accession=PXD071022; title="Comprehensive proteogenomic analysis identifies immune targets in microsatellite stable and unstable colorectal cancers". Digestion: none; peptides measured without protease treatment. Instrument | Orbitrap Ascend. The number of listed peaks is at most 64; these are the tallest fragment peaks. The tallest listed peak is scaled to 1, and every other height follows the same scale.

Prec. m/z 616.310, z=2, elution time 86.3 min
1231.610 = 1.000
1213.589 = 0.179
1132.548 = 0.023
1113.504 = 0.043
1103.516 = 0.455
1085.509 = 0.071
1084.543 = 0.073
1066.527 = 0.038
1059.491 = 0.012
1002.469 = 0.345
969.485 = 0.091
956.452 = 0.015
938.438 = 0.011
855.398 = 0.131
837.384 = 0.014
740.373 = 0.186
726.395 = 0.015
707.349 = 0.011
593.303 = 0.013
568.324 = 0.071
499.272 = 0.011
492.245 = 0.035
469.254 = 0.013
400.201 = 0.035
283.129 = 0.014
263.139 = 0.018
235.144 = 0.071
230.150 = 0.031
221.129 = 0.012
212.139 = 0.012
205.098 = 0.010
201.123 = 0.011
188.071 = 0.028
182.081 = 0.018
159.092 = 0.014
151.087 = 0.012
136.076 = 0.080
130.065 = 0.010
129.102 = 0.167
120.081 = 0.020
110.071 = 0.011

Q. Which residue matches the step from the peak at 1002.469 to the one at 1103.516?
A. The step is 101.047; threonine (T) has residue mass 101.048 and matches it.

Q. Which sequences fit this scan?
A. KTFDGDVFRF (prob. 99%)

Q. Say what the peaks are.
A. {"imm(F)": 120.081, "b2-H2O": 212.139, "b2": 230.150, "y3": 469.254, "b4": 492.245, "y4": 568.324, "y6": 740.373, "y7-H2O": 837.384, "y7": 855.398, "y8": 1002.469, "b9": 1066.527, "y9-H2O": 1085.509, "y9": 1103.516, "parent": 1231.610}
Likely interfering peptide: VYNENLVHMI/2 at m/z 616.31, with b2 263.139, y3 400.201, y4 499.272, y6 726.395, b8 969.485, y9 1132.548